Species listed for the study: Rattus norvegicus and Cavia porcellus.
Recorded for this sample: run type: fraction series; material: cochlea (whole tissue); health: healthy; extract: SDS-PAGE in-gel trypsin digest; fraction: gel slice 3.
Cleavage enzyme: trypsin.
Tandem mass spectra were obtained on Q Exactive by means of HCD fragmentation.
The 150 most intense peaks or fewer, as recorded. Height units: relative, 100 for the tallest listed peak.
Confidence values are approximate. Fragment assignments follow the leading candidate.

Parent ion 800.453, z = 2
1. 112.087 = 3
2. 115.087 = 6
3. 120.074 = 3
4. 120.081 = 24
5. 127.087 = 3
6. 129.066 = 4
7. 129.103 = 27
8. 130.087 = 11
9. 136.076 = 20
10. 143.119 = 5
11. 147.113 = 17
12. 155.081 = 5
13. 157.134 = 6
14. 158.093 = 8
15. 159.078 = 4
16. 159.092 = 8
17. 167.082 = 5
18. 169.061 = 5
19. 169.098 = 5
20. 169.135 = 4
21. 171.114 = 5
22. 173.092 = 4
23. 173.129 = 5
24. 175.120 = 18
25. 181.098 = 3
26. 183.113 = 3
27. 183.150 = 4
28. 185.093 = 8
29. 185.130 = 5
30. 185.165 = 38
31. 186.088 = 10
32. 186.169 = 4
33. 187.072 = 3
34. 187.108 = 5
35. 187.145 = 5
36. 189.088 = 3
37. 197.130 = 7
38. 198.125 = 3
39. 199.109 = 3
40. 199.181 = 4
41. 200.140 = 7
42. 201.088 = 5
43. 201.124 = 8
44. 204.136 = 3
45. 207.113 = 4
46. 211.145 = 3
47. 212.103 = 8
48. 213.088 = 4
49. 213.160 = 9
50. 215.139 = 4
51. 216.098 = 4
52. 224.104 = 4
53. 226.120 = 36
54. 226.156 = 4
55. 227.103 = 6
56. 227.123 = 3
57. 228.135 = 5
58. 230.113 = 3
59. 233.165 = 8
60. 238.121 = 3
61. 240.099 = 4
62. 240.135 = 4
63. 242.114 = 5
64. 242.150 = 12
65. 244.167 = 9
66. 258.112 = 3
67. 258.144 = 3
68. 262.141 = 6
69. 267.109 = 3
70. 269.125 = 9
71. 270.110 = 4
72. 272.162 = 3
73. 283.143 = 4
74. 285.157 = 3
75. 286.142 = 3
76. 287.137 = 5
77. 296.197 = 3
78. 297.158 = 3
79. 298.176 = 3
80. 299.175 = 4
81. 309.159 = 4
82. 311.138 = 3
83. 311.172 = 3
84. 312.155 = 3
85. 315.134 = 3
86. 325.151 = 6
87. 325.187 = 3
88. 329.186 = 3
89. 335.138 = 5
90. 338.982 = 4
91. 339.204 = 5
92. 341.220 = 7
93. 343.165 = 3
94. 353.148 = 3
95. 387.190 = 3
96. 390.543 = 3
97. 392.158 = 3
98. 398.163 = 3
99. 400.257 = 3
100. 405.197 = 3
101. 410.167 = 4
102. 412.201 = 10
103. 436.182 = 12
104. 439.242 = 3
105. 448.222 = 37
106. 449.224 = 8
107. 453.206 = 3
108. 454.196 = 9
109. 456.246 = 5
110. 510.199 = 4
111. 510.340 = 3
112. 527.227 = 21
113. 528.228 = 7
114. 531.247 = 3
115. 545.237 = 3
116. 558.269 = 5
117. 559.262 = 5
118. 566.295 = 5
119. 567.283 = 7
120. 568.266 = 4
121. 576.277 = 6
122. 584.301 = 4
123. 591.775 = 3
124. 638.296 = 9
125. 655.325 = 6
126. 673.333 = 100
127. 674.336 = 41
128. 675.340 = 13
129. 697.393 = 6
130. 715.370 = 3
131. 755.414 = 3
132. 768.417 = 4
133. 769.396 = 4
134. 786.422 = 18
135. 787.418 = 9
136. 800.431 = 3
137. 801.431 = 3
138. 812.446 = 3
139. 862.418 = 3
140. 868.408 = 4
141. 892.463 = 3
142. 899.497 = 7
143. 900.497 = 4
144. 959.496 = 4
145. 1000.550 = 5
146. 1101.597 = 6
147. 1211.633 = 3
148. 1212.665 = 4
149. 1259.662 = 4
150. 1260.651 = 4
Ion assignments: 147.11 (y1 +K); 262.14 (y2 +D); 448.22 (y3 +W); 576.28 (y4 +Q); 673.33 (y5 +P); 786.42 (y6 +L); 899.50 (y7 +L); 1000.55 (y8 +T); 1101.60 (y9 +T); 1259.66 (y11 +GT); 213.16 (b2 +VI); 341.22 (b3 +Q); 129.10 (y1-H2O); 130.09 (y1-NH3); 558.27 (y4-H2O); 655.33 (y5-H2O); 769.40 (y6-NH3); 185.17 (a2); 269.13 (internal QGT-H2O); 287.14 (internal QGT); 299.18 (internal IQG); 339.20 (internal LPQ); 412.20 (internal PQW); 527.23 (internal PQWD); 159.09 (imm W); 186.17 (a2 M+1); 449.22 (y3 M+1); 528.23 (internal PQWD M+1); 674.34 (y5 M+1); 675.34 (y5 M+2); 787.42 (y6 M+1); 900.50 (y7 M+1)
Best hit: VIQGTTTLLPQWDK
P(correct): 99%
Modified residues: none | Monoisotopic mass: 1598.8668 Da | Order taken from the database: V1-I2, G4-T5